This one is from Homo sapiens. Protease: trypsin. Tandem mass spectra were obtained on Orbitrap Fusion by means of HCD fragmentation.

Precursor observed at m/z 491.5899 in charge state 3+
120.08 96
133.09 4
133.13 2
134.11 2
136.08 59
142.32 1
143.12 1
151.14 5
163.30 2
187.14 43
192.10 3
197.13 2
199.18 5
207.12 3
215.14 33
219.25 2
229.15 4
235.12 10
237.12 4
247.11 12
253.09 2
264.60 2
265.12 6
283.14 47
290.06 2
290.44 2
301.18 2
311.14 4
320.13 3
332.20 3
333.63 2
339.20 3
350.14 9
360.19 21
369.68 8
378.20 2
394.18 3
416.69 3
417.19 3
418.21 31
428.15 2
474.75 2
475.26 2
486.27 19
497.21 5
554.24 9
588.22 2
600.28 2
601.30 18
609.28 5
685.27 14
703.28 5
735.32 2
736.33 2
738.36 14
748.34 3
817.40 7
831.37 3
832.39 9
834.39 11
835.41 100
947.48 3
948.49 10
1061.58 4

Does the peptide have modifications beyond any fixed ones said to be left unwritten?
Yes. On the peptide: a SILAC label on K12.

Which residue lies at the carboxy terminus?
Lysine, symbol K.

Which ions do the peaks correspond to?
151.14  y1 +K(+4)
339.20  y3 +GM
486.27  y4 +F
601.30  y5 +D
738.36  y6 +H
369.68  y6 2+
835.41  y7 +P
418.21  y7 2+
948.49  y8 +I
474.75  y8 2+
1061.58  y9 +L
311.14  b2 +FY
133.13  y1-H2O
134.11  y1-NH3
817.40  y7-H2O
394.18  b3-H2O
283.14  a2
187.14  internal TL-CO
197.13  internal TL-H2O
207.12  internal PH-CO
215.14  internal TL
235.12  internal PH
237.12  internal YT-CO
247.11  internal YT-H2O
253.09  internal HD
265.12  internal YT
320.13  internal DFG
350.14  internal PHD
360.19  internal YTL-H2O
378.20  internal YTL
497.21  internal PHDF
554.24  internal PHDFG
685.27  internal PHDFGM
120.08  imm(F)
136.08  imm(Y)

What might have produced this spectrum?
FYTLIPHDFGMK(+4), 99%

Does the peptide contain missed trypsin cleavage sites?
No.

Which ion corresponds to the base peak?
That peak, m/z 835.41, is y7: the last 7 residues (PHDFGMK), charge 1+.

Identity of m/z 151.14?
The ion at m/z 151.14 is y1, corresponding to the last residue (K), charge 1+.

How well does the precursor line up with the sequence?
The error is +0.5 ppm relative to the theoretical m/z of 491.5897.